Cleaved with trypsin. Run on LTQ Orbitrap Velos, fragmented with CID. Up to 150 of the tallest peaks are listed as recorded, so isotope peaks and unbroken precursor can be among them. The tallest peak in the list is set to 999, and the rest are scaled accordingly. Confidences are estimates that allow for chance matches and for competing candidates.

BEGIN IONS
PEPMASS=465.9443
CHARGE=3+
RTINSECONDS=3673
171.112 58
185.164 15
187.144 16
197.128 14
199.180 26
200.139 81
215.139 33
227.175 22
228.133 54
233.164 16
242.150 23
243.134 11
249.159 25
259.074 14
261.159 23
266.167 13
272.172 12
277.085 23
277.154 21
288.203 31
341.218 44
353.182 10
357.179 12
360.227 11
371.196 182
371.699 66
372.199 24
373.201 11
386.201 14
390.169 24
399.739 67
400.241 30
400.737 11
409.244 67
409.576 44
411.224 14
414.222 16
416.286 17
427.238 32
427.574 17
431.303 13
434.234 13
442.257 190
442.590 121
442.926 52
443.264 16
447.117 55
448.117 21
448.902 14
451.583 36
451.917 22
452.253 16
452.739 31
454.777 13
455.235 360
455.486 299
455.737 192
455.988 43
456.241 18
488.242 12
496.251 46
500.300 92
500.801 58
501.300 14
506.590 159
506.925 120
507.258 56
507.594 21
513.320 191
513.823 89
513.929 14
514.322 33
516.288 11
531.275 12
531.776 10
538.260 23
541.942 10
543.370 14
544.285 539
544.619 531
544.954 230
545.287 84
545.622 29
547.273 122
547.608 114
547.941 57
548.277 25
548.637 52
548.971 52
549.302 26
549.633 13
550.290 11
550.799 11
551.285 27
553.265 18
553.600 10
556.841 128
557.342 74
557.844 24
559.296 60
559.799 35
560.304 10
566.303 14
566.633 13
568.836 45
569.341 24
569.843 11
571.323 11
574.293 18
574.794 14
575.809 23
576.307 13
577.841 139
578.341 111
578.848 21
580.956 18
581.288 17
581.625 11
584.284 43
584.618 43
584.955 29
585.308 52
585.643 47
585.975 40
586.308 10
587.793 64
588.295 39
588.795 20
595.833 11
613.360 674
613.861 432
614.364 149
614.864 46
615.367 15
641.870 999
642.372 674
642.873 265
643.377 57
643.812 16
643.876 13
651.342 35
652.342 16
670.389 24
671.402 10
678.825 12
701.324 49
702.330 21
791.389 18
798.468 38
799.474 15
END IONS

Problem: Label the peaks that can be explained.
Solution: 416.29 = y4+; 798.47 = y8+; 399.74 = y8++; 513.32 = y10++; 577.84 = y11++; 613.36 = y12++; 409.24 = y12+++; 641.87 = y13++; 171.11 = b2+; 242.15 = b3+; 371.20 = b4+; 434.23 = b9++; 454.78 = y9-H2O++; 568.84 = y11-H2O++; 353.18 = b4-H2O+; 199.18 = int(IL-CO); 227.18 = int(IL); 372.20 = b4+ isotope; 373.20 = b4+ 2nd isotope; 400.24 = y8++ isotope; 409.58 = y12+++ isotope; 513.82 = y10++ isotope; 514.32 = y10++ 2nd isotope; 569.34 = y11-H2O++ isotope; 569.84 = y11-H2O++ 2nd isotope; 578.34 = y11++ isotope; 578.85 = y11++ 2nd isotope; 613.86 = y12++ isotope; 614.36 = y12++ 2nd isotope; 614.86 = y12++ 3rd isotope; 642.37 = y13++ isotope; 642.87 = y13++ 2nd isotope; 643.38 = y13++ 3rd isotope; 799.47 = y8+ isotope

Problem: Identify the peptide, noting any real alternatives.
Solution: IGAEVKPGDILVGK
Match confidence: 0.99
Next best: -